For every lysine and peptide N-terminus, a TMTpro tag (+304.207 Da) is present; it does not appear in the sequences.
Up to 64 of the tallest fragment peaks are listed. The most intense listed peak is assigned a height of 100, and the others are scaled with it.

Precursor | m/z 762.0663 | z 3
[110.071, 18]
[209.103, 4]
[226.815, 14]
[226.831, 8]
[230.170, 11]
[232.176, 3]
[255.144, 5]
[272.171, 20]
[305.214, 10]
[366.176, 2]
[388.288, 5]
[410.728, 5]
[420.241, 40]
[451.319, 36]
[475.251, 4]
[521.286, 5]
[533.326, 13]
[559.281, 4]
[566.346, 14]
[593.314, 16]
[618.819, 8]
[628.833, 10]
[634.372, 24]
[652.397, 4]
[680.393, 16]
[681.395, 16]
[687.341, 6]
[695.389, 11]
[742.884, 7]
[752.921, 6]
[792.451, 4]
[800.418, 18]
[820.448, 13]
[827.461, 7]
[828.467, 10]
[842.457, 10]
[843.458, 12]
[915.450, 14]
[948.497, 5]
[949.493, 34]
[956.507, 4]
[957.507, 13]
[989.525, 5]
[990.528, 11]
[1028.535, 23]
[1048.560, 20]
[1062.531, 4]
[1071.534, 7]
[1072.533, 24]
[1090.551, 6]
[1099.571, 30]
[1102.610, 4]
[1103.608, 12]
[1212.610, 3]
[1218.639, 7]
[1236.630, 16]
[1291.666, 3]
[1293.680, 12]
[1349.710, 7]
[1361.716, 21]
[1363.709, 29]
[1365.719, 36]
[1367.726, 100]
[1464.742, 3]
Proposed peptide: DTLWEVHALDLQTGEPR - high, 99%
Modifications: only the fixed ones
Monoisotopic mass: 2283.1820 Da
Precursor mass error: -2.2 ppm
Bonds covered: 13 of 16
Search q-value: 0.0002
Measured neutral mass: 2283.177 Da
Residues whose order the peaks leave open: T13-E15, P16-R17
Matched peaks: 420.241 is b_1, 949.493 is b_5, 1099.571 is y_10, 634.372 is b_3, 1028.535 is y_9, 272.171 is y_2, 1048.560 is b_6, 110.071 is immonium H, 800.418 is y_7, 593.314 is b_7^2, 1236.630 is y_11, 915.450 is y_8, 820.448 is b_4, 628.833 is b_8^2, 305.214 is tag ion, 618.819 is y_11^2, 742.884 is b_10^2, 687.341 is y_6, 255.144 is y_2-NH3, 521.286 is b_2, 559.281 is y_5, 792.451 is a_4, 1464.742 is y_13, 366.176 is internal-EVH
Probably co-isolated: DLFFEDK, charge 2, m/z 761.42; its peaks: 451.319 is y_1, 533.326 is b_2, 566.346 is y_2, 680.393 is b_3, 695.389 is y_3, 827.461 is b_4, 842.457 is y_4, 956.507 is b_5, 989.525 is y_5, 1071.534 is b_6, 1102.610 is y_6

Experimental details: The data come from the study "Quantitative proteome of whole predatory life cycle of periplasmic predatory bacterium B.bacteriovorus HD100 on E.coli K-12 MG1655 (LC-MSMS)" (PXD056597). The sample derives from Bdellovibrio bacteriovorus HD100. Recorded for this sample: strain: HD100 and K-12 MG1655; material: cell pellet; genotype: wild type; medium: Ca/HEPES buffer. Protease: trypsin. Mass spectrometer used: Orbitrap Fusion Lumos.